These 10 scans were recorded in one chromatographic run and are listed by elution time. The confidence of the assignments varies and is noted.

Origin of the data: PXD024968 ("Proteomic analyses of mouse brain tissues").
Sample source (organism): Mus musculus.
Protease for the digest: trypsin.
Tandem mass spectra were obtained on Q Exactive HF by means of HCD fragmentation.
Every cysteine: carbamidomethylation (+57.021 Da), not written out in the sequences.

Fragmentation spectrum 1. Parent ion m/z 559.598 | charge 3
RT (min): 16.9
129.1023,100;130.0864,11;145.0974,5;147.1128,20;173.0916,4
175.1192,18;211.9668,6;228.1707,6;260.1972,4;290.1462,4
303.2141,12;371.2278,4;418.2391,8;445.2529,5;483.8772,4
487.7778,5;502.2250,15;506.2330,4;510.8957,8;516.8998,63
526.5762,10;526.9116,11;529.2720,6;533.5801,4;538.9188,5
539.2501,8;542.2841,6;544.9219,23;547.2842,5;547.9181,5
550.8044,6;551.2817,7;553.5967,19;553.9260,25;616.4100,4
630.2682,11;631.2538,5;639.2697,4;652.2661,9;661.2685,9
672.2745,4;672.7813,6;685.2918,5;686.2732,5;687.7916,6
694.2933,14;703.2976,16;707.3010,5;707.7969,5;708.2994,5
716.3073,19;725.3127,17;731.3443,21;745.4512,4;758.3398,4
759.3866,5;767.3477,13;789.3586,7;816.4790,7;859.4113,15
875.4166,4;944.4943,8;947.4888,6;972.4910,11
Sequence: VKELTYQTEEDRK with a calcium ion in place of two protons (+37.947 Da); the site is not settled
Confidence: 0.90
Assignments: 129.1023 y1-18, 553.9260 parent-17^3, 147.1128 y1, 716.3073 y11-18^2, 553.5967 parent-18^3, 725.3127 y11^2, 303.2141 y2, 130.0864 y1-17, 526.9116 y12^3 13C, 526.5762 y12^3, 418.2391 y3, 789.3586 y12^2, 228.1707 b2, 687.7916 b11^2, 529.2720 y4-18, 547.2842 y4, 483.8772 y11^3, 371.2278 int(KEL)

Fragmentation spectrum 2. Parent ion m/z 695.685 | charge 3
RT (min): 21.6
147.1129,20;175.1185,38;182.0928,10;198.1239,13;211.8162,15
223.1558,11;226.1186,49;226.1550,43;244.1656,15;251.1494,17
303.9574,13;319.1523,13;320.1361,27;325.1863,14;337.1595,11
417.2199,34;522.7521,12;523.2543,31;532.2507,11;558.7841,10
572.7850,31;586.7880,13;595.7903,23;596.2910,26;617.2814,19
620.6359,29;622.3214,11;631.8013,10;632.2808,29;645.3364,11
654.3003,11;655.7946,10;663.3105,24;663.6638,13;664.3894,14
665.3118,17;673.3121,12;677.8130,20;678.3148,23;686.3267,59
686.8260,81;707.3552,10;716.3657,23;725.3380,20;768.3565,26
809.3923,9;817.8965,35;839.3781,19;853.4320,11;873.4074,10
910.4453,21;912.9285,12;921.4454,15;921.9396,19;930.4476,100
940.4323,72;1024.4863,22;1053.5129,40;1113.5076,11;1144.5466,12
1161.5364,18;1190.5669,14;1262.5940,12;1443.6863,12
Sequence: PKPQVSWTHNGHALDNQR
Confidence: 0.99
Matched intensity: 35% | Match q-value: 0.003
Assignments: 930.4476 y16^2, 226.1550 b2, 175.1185 y1, 817.8965 y14^2, 417.2199 y3, 620.6359 y16^3, 768.3565 y13^2, 716.3657 y6, 1024.4863 y9, 910.4453 y8, 921.9396 y16-17^2, 1161.5364 y10, 921.4454 y16-18^2, 325.1863 int(PQV), 1262.5940 y11, 853.4320 y7, 645.3364 y5, 532.2507 y4, 873.4074 y15-17^2, 631.8013 y11^2

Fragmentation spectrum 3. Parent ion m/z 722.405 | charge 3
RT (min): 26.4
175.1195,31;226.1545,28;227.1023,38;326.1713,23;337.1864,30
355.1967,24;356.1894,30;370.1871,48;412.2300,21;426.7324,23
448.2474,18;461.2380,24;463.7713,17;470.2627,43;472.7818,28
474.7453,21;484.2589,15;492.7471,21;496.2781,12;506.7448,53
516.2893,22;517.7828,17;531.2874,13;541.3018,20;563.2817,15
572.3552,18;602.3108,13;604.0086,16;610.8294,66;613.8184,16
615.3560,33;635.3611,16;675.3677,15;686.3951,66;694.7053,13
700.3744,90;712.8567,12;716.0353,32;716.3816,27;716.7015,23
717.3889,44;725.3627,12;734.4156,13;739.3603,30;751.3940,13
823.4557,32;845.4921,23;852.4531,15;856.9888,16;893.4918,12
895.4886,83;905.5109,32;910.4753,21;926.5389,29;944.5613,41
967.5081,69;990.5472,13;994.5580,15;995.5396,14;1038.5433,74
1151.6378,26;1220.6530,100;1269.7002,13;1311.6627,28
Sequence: KPEPPPAKVPEVPKEAPPEK at M+1
Confidence: 0.99
Matched intensity: 48% | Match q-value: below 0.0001
Assignments: 1220.6530 y11, 700.3744 b7-17, 895.4886 y8, 610.8294 y11^2, 717.3889 b7, 470.2627 y4, 944.5613 b9, 227.1023 int(PE), 905.5109 y17^2, 337.1864 b3-18, 926.5389 b9-18, 226.1545 b2, 472.7818 b9^2, 355.1967 b3, 845.4921 b8, 326.1713 int(VPE), 541.3018 y5, 448.2474 y8^2, 463.7713 b9-18^2, 604.0086 y17^3, 856.9888 y16^2, 635.3611 b12^2, 994.5580 y9, 675.3677 b13-17^2, 531.2874 b5-18, 1269.7002 b12, 602.3108 y11-17^2

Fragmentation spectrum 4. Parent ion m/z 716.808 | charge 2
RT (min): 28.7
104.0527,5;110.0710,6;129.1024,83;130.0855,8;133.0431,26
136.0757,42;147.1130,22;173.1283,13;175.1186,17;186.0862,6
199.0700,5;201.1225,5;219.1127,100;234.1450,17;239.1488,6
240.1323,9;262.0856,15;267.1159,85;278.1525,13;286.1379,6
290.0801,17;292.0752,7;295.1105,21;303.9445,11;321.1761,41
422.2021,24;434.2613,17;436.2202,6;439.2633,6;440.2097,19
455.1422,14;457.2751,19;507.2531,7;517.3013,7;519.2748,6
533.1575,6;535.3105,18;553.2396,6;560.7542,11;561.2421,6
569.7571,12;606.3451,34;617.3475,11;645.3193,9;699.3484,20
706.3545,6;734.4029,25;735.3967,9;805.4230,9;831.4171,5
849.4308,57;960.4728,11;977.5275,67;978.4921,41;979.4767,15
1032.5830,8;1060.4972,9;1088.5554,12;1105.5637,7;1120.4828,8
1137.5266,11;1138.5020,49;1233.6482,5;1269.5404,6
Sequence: YMCEN(deam)QATISSK
Confidence: 0.95
Matched intensity: 56% | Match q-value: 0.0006
Assignments: 267.1159 a2, 129.1024 y1-18, 849.4308 y8, 1138.5020 y10, 136.0757 immonium Y, 321.1761 y3, 606.3451 y6, 133.0431 immonium C(cam), 734.4029 y7, 147.1130 y1, 295.1105 b2, 535.3105 y5, 434.2613 y4, 290.0801 int(CE), 234.1450 y2, 262.0856 int(CE-28), 455.1422 b3, 173.1283 int(IS-28), 569.7571 y10^2, 960.4728 y9-18, 560.7542 y10-18^2, 130.0855 y1-17, 1120.4828 y10-18, 517.3013 y5-18, 1269.5404 y11, 561.2421 y10-17^2, 104.0527 immonium M, 831.4171 y8-18, 201.1225 int(IS)

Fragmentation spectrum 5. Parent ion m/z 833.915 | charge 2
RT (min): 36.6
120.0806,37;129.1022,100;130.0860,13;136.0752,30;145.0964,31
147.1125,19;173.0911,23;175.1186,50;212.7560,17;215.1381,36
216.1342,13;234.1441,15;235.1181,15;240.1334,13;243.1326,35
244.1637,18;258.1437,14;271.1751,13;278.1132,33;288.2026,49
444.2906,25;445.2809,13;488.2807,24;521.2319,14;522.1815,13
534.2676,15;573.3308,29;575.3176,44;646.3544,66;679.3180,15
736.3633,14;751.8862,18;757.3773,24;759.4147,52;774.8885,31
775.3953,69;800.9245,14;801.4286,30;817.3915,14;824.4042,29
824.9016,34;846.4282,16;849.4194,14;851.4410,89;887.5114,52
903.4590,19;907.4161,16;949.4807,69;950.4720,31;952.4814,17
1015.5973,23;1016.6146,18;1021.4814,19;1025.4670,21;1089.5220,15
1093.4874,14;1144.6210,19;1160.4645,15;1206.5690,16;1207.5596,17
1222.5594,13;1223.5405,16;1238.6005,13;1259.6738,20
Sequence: YNEDEKKWEGVLR at M+1
Confidence: 0.99
Matched intensity: 29% | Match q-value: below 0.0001
Assignments: 887.5114 y7, 759.4147 y6, 175.1186 y1, 288.2026 y2, 824.9016 parent-17^2, 278.1132 b2, 136.0752 immonium Y, 824.4042 parent-18^2, 573.3308 y5, 444.2906 y4, 1015.5973 y8, 1259.6738 y10, 751.8862 y12^2, 907.4161 b7, 1093.4874 b8, 271.1751 y2-17, 522.1815 b4

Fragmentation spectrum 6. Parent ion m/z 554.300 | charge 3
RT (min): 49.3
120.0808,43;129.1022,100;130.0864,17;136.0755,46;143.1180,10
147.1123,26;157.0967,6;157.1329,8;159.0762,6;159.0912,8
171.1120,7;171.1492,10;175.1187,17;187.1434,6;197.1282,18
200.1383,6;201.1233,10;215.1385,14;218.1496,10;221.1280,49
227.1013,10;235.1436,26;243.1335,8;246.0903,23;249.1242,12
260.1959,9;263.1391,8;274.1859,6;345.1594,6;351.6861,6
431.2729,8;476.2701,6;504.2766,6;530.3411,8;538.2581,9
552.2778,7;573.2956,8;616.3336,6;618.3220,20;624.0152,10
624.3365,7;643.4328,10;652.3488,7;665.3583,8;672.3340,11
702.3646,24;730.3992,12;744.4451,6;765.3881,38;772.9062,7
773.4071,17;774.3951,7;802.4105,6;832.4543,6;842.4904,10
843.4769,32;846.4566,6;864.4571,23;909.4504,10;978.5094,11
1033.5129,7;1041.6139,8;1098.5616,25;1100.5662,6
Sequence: TFAIKPEVAPELSEK at M+2
Confidence: 0.70
Alternatives: another sequence or form (prob. 0.30)
Assignments: 129.1022 y1-18, 221.1280 a2, 120.0808 immonium F, 147.1123 y1, 1098.5616 y10, 702.3646 y6, 130.0864 y1-17, 773.4071 y7, 249.1242 b2, 351.6861 y6^2, 476.2701 y4

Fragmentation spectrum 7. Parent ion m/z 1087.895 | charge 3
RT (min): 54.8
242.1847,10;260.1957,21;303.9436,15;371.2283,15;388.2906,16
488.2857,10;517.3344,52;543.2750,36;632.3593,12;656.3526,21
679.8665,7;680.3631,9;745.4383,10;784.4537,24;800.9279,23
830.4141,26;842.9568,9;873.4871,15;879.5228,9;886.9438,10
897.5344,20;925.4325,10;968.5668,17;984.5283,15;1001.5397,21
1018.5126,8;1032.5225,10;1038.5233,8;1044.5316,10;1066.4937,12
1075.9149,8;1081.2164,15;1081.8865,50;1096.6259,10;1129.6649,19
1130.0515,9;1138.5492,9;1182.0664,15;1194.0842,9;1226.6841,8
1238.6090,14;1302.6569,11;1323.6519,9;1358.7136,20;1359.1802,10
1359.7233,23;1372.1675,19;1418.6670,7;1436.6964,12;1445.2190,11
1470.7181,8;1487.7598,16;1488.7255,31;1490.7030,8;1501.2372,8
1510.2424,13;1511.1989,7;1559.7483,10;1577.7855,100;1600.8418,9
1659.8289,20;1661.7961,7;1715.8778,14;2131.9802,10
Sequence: unidentified

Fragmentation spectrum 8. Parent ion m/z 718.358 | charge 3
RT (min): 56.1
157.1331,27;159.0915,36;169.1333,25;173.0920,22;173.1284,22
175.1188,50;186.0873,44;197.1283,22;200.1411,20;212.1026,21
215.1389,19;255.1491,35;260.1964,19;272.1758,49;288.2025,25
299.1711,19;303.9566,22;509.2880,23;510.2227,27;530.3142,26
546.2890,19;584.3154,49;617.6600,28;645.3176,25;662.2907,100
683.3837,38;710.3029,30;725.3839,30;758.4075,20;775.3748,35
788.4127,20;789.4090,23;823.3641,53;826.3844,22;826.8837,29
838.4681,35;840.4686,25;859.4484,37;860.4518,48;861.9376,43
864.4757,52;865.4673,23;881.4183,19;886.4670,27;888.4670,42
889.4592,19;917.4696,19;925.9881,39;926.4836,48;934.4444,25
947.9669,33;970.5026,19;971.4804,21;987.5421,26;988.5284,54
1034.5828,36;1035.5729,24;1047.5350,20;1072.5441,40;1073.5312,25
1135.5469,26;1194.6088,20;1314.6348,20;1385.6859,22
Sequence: GAGDEDLIM(ox)LDIYAIEELR at M+1
Confidence: 0.35
Alternatives: TALYNESKPPFSNASSGGAVR (prob. 0.05); another sequence or form (prob. 0.60)
Different peptides fit this precursor.
Assignments (top candidate): 175.1188 y1, 926.4836 y15^2, 186.0873 b3, 288.2025 y2, 546.2890 y4, 917.4696 y15-18^2

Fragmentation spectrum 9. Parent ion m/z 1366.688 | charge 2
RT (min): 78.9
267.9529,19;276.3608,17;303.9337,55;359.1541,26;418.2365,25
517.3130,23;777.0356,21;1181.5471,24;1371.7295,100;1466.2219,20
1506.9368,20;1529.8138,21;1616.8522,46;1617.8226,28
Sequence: GSDVILQCEISGTPPFEVVWVKDR at M+1
Confidence: 0.80
Alternatives: GSDVILQ(deam)CEISGTPPFEVVWVKDR (prob. 0.05)
Either deamidation, or the instrument picked a heavier isotope.
Assignments (top candidate): 1371.7295 y11, 1616.8522 y14, 359.1541 b4, 418.2365 y3, 517.3130 y4, 1529.8138 y13

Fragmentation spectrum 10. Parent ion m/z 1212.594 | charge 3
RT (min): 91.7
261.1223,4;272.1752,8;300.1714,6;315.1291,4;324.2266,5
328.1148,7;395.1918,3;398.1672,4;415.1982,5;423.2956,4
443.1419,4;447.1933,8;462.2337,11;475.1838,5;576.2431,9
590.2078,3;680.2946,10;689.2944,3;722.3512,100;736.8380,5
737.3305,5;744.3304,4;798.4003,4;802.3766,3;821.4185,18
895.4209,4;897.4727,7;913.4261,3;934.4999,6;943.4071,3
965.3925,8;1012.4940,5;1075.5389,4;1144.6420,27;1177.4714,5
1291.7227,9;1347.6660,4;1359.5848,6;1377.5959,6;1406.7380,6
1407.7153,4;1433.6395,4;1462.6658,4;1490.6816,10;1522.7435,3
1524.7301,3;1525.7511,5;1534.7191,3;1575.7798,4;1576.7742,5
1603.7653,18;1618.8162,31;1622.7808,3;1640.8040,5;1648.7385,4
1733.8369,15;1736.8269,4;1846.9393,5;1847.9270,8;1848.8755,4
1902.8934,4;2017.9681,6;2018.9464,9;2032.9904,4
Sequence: AVAQDNTENPDLSIIWIDPDDFPLLVPYWEK and a sodium ion in place of a proton (+21.982 Da), position not fixed by the fragments
Confidence: 0.90
Assignments: 722.3512 y5, 1618.8162 y13, 1144.6420 y9, 821.4185 y6, 1603.7653 b15, 1733.8369 y14, 462.2337 y3, 1490.6816 b14, 1291.7227 y10, 576.2431 int(PYWE), 965.3925 b9, 272.1752 int(IW-28), 1847.9270 y15 13C, 328.1148 int(DPD), 1406.7380 y11, 2017.9681 b18, 1359.5848 b13-18, 1377.5959 b13, 934.4999 y7, 300.1714 int(IW), 415.1982 int(WID), 1177.4714 b11, 324.2266 int(PLL), 475.1838 int(PDDF), 1846.9393 y15, 315.1291 int(AQD), 443.1419 int(DPDD), 2032.9904 y16, 261.1223 int(PY), 423.2956 int(PLLV), 1902.8934 b17